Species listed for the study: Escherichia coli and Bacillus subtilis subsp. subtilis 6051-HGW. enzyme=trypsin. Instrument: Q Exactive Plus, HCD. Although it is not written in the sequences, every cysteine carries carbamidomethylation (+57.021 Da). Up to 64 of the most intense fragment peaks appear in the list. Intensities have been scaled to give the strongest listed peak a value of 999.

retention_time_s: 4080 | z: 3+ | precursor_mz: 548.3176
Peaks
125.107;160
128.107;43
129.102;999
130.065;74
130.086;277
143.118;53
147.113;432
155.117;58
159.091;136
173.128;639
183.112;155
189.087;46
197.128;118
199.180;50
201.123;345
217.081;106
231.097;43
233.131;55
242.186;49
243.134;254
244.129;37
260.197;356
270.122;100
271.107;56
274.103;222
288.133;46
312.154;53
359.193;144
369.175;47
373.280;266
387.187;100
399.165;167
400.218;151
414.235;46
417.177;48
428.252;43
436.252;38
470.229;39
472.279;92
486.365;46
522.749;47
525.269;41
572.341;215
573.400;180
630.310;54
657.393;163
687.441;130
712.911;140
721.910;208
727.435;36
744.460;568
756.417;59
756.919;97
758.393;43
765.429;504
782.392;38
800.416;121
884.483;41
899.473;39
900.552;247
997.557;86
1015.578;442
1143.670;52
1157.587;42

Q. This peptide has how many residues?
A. It has 16 residues.

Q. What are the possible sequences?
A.
1. LSEGIKN(deam)GVGNSILIK - 99%

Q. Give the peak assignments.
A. 129.102 -> y1-H2O | 173.128 -> a2 | 744.460 -> y7 | 765.429 -> y15²⁺ | 1015.578 -> y10 | 147.113 -> y1 | 260.197 -> y2 | 201.123 -> b2 | 130.086 -> y1-NH3 | 373.280 -> y3 | 900.552 -> y9 | 274.103 -> internal SEG | 572.341 -> y11²⁺ | 721.910 -> y14²⁺ | 573.400 -> y5 | 657.393 -> y13²⁺ | 183.112 -> b2-H2O | 400.218 -> internal KN(deam)GV | 359.193 -> a4 | 712.911 -> y14-H2O²⁺ | 687.441 -> y6 | 800.416 -> b8 | 217.081 -> internal SE | 387.187 -> b4 | 756.919 -> y15-NH3²⁺ | 997.557 -> y10-H2O | 756.417 -> y15-H2O²⁺ | 312.154 -> b3-H2O | 1143.670 -> y11 | 242.186 -> y2-H2O | 369.175 -> b4-H2O | 486.365 -> y4 | 189.087 -> internal SE-CO | 414.235 -> internal GIKN(deam) | 428.252 -> internal EGIK | 1157.587 -> b12 | 899.473 -> b9 | 244.129 -> internal KN(deam) | 727.435 -> y7-NH3

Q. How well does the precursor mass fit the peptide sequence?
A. The error is +0.5 ppm, given a calculated m/z of 548.3173.

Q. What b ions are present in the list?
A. b2, b4, b8, b9 and b12.